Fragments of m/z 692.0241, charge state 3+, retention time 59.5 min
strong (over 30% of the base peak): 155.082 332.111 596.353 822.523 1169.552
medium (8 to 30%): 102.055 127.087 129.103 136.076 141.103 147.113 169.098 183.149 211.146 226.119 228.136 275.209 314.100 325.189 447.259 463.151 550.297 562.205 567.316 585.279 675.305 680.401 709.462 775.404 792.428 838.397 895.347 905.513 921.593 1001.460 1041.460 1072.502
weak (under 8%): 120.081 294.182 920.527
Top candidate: no peptide assigned
Part of the spectrum fits: DTDMVLIPAGVPR (2+), giving 332.111 = b3; 463.151 = b4; 596.353 = y6; 675.305 = b6; 822.523 = y8; 921.593 = y9

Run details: Sample: Saccharomyces cerevisiae. The digesting enzyme was trypsin. MS/MS fragmentation: HCD.